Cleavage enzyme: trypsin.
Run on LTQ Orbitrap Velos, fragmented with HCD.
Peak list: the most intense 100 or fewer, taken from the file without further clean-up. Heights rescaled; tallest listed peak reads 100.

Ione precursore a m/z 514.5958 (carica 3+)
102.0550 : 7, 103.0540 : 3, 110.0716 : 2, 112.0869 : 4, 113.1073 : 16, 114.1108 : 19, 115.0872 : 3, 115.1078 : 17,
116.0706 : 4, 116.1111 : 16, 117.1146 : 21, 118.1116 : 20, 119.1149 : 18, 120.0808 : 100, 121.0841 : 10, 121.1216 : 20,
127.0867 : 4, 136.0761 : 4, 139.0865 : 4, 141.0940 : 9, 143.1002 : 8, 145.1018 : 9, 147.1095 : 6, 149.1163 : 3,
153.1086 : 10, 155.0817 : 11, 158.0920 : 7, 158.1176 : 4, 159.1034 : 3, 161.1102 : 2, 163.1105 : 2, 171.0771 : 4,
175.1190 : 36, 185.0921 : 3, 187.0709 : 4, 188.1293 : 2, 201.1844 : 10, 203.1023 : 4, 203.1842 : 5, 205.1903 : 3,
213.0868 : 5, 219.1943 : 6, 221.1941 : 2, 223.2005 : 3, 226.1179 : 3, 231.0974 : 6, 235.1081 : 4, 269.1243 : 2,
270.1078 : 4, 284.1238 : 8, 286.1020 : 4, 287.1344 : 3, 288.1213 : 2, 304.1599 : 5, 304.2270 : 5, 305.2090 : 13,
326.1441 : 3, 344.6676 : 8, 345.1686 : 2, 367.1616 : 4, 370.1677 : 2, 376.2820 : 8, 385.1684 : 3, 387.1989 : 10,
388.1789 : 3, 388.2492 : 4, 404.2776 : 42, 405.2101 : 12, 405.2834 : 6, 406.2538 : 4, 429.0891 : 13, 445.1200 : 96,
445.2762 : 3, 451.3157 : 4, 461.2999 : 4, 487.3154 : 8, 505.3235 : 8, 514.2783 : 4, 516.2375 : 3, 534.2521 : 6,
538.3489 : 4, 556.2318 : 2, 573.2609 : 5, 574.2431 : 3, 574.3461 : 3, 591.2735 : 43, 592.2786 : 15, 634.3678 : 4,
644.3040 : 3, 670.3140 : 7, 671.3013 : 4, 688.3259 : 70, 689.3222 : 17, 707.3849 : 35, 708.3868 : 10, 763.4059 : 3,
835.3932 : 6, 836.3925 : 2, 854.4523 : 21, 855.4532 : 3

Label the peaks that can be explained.
102.06 immonium E
112.09 immonium R-NH3
113.11 tag reporter
114.11 tag reporter
115.11 tag reporter
116.11 tag reporter
117.11 tag reporter
118.11 tag reporter
119.11 tag reporter
121.12 tag reporter
127.09 int PG-CO
155.08 int PG
158.09 y1-NH3
175.12 y1
187.07 int GE
203.10 int ET-CO
213.09 int ET-H2O
231.10 int ET
270.11 int GET-H2O
284.12 int PGE
287.13 y2-NH3
288.12 int GET
304.16 y2
305.21 cleaved tag
344.67 y6++
345.17 y6++ isotope
376.28 a1
385.17 int PGET
387.20 y3-H2O
388.18 y3-NH3
404.28 b1
405.21 y3
405.28 b1 isotope
487.32 b2-H2O
505.32 b2
516.24 y4-H2O
534.25 y4
573.26 y5-H2O
574.24 y5-NH3
574.35 b3-H2O
591.27 y5
592.28 y5 isotope
670.31 y6-H2O
671.30 y6-NH3
688.33 y6
689.32 y6 isotope
707.38 b4
708.39 b4 isotope
835.39 y7
836.39 y7 isotope
854.45 b5
855.45 b5 isotope

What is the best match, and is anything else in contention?
(itraq8)-VTSDFPGETER [99%]

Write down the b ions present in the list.
b1, b2, b4 and b5.